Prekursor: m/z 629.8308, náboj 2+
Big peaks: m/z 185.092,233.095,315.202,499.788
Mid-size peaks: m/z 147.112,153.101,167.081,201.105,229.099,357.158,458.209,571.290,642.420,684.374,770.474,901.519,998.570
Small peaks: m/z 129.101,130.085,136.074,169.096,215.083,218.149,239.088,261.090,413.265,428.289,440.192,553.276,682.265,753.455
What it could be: {"EMPMQTLIPAK": "99%"}
Mods: none; Elemental formula: C55H95N13O16S2; Theoretical neutral mass: 1257.6461 Da; Precursor mass error: +0.7 ppm; Explained intensity: 79%; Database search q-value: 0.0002; Residues the ladder does not order: E1-M2, T6-L7
What each peak is: 147.112 y1, 218.149 y2, 315.202 y3, 428.289 y4, 642.420 y6, 770.474 y7, 901.519 y8, 998.570 y9, 499.788 y9^2, 261.090 b2, 129.101 y1-18, 130.085 y1-17, 753.455 y7-17, 233.095 a2, 169.096 internal PA, 201.105 internal MP-28, 229.099 internal MP, 357.158 internal PMQ, 458.209 internal PMQT, 571.290 internal PMQTL, 684.374 internal PMQTLI

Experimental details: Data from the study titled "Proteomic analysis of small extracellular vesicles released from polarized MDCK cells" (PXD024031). Sampled organism(s): Canis lupus familiaris. Conditions of this sample: strain: MDCK; material: small extracellular vesicles (100,000 g pellet) from conditioned medium; medium: culture medium without fetal bovine serum. For digestion, trypsin was used. Instrument of acquisition: Q Exactive.